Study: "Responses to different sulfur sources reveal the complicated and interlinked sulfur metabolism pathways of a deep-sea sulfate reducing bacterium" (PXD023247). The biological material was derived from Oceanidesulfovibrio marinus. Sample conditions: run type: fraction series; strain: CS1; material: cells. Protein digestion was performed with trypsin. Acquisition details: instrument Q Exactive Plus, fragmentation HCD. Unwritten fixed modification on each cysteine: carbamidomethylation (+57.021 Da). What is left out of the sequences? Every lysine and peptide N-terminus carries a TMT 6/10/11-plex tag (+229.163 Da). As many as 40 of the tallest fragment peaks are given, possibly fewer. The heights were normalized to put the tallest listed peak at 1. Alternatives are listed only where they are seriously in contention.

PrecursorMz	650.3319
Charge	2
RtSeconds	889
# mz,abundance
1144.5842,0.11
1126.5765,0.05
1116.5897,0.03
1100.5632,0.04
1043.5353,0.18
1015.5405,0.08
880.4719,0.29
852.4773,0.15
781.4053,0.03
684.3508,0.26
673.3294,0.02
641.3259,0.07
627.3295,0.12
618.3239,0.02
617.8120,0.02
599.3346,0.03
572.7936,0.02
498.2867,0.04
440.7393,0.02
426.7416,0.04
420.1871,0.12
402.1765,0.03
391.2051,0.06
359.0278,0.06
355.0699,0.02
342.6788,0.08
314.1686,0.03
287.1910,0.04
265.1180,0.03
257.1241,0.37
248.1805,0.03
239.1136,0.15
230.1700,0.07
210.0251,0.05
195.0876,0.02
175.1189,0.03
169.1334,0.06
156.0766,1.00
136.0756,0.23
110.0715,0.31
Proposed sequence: GPNEGPVYTH
Confidence in the match: 0.99
Molecular formula: C55[13C]4H87N14[15N]O18 | Calculated monoisotopic mass: 1298.6458 Da | Precursor mass error: +2.6 ppm | Matched intensity: 86% | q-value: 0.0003 | Protein match: Neelaredoxin (DQK91_14115, A0A6P1ZET7) | Precursor neutral mass: 1298.649 Da | Termini: one end was not made by the enzyme | Order not fixed by the main ion series: P2-N3
Peak annotations:
- 110.0715: immonium H
- 136.0756: immonium Y
- 156.0766: y1
- 230.1700: whole tag
- 239.1136: y2-H2O
- 257.1241: y2
- 265.1180: int. YT
- 287.1910: b1
- 402.1765: y3-H2O
- 420.1871: y3
- 498.2867: b3
- 599.3346: a4
- 627.3295: b4
- 641.3259: parent-H2O++
- 673.3294: y6
- 684.3508: b5
- 781.4053: b6
- 852.4773: a7
- 880.4719: b7
- 1015.5405: a8
- 1043.5353: b8
- 1116.5897: a9
- 1126.5765: b9-H2O
- 1144.5842: b9